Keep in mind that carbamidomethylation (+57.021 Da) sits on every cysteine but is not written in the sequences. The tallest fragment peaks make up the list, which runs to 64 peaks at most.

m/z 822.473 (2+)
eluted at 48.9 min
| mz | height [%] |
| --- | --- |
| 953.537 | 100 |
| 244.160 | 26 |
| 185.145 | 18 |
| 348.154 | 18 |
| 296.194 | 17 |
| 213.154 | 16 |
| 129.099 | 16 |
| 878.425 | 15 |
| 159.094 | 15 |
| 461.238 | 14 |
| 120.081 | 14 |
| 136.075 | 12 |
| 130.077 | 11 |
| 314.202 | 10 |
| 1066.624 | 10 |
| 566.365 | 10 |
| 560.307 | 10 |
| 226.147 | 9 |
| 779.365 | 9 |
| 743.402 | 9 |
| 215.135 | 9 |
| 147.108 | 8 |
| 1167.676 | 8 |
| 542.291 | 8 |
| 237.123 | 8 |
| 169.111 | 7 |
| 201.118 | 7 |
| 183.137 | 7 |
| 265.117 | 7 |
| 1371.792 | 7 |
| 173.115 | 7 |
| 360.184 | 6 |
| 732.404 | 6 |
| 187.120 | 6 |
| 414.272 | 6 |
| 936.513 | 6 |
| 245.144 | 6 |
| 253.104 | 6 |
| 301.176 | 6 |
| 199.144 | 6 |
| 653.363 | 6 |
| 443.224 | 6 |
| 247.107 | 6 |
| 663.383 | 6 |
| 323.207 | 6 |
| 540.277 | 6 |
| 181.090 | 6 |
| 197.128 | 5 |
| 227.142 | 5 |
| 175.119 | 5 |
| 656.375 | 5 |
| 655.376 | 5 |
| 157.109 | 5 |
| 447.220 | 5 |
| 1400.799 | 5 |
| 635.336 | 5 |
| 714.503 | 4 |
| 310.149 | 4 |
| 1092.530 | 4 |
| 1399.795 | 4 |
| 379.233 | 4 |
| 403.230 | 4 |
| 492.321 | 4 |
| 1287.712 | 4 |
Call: VLTYTIPISNQLGPK 99%
Explained intensity: 36%
Species: Mus musculus
Neutral mass: 1642.931 Da
Residues the ladder does not order: V1-T3, P7-I8, N10-Q11, L12-G13, P14-K15
Peak identities: imm(Y) = 136.075, y2-NH3 = 227.142, b3-H2O = 296.194, b3 = 314.202, y4 = 414.272, int. ISNQ = 443.224, int. PISNQ = 540.277, b5-H2O = 560.307, int. PISNQL = 653.363, y6 = 656.375, y7 = 743.402, y9-NH3 = 936.513, y9 = 953.537, y10 = 1066.624, y11 = 1167.676, b13 = 1400.799

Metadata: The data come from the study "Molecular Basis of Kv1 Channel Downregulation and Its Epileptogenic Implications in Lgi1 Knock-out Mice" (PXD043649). Species of origin: Mus musculus. Conditions of this sample: extract: anti-Kv1.2 immunoprecipitate (CHAPS-solubilised). The digest was prepared with trypsin. Recorded on Q Exactive.